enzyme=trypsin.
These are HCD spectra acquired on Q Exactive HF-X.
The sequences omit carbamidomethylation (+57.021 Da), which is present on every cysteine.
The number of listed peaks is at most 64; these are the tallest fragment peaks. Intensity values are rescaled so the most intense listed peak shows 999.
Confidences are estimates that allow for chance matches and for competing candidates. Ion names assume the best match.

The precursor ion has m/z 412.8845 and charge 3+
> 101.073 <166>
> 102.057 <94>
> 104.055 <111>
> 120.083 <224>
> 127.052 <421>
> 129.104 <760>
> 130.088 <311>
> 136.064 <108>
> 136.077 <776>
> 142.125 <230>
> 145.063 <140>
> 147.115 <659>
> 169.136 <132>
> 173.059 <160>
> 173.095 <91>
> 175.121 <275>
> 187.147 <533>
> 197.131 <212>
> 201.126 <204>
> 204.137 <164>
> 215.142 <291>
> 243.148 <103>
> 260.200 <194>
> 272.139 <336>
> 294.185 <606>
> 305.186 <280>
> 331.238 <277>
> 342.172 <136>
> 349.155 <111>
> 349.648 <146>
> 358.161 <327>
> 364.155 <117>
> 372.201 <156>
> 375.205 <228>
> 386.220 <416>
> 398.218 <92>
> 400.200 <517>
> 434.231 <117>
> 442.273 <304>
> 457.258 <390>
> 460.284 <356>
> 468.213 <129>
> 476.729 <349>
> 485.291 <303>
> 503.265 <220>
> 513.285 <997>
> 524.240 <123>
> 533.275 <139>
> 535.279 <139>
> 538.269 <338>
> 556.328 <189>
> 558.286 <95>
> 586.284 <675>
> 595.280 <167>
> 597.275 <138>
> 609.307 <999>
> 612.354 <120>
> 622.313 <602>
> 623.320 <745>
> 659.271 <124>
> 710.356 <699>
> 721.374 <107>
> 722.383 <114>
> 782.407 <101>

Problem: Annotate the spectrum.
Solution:
147.12: y1
260.20: y2
331.24: y3
460.28: y4
243.15: b2
129.10: y1-H2O
130.09: y1-NH3
442.27: y4-H2O
597.28: b5-NH3
101.07: Q immonium
102.06: E immonium
136.08: Y immonium

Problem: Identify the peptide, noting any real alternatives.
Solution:
1. KNENQYEALK - 99%
Likely interfering peptide: RPGSMGPVAPNR [z=3] - y1 175.12, y3 386.22, b4 398.22, y4 457.26, y5 556.33, b6 586.28, b8 782.41